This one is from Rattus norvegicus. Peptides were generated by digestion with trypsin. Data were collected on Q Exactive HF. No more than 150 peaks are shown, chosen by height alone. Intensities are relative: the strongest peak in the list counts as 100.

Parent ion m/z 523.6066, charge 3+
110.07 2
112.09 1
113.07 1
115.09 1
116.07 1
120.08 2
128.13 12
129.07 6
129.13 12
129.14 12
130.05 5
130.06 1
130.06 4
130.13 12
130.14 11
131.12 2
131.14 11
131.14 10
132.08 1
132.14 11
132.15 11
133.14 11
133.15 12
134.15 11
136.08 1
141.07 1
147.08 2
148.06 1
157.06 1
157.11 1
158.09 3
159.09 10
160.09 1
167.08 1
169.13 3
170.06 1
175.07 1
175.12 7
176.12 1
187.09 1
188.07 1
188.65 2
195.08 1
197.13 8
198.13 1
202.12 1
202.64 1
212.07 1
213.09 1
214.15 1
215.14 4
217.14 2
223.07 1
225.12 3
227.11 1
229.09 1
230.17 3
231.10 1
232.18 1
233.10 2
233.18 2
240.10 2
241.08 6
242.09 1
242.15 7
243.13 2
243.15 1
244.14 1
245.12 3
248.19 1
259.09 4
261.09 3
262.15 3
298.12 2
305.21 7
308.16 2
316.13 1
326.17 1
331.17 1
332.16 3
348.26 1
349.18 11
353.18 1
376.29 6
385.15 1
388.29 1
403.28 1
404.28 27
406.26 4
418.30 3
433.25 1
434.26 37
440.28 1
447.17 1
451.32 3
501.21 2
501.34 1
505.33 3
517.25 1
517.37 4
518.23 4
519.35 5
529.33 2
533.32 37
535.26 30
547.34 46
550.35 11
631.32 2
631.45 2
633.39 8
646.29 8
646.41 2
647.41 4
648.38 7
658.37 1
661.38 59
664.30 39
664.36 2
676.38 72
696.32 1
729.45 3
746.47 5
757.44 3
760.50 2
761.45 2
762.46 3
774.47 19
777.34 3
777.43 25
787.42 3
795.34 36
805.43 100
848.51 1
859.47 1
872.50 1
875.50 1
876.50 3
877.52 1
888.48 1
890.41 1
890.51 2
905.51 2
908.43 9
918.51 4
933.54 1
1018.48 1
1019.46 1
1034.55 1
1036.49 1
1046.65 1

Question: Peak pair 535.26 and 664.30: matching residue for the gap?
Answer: Here the gap is 129.04, a match for glutamate (E) with its residue mass of 129.04.

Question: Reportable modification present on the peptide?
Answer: Yes, it carries a TMTpro tag on the N-terminus.

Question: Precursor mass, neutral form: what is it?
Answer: Multiplying (m/z − 1.00728) by 3 gives a neutral mass of 1567.798 Da.

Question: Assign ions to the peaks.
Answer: 661.38 b3, 664.30 y5, 533.32 b2, 795.34 y6, 535.26 y4, 404.28 b1, 774.47 b4, 128.13 tag reporter, 130.13 tag reporter, 129.13 tag reporter, 129.14 tag reporter, 133.15 tag reporter, 130.14 tag reporter, 133.14 tag reporter, 132.15 tag reporter, 131.14 tag reporter, 134.15 tag reporter, 349.18 y3, 132.14 tag reporter, 131.14 tag reporter, 159.09 imm(W), 908.43 y7, 633.39 a3, 646.29 y5-18, 242.15 QL internal, 175.12 y1, 305.21 tag ion, 376.29 a1, 746.47 a4, 518.23 y4-17, 332.16 y3-17, 261.09 ME internal, 262.15 y2, 158.09 y1-17, 505.33 a2, 777.34 y6-18, 757.44 b4-17, 245.12 y2-17, 298.12 EW-18 internal, 233.10 ME-28 internal, 147.08 SS-28 internal, 905.51 b5, 157.06 SS-18 internal, 1034.55 b6, 517.25 y4-18, 160.09 imm(W) isotope, 447.17 MEW internal, 112.09 imm(R-17), 316.13 EW internal, 890.41 y7-18, 331.17 y3-18, 175.07 SS internal, 1019.46 y8-17, 877.52 a5, 1036.49 y8, 176.12 y1 isotope, 888.48 b5-17, 243.15 QL internal isotope, 244.14 y2-18, 214.15 QL-28 internal, 157.11 y1-18, 1018.48 y8-18

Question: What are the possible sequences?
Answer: (tmtpro)-VEQLMEWSSR [secure]

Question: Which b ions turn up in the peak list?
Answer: b1, b2, b3, b4, b5 and b6.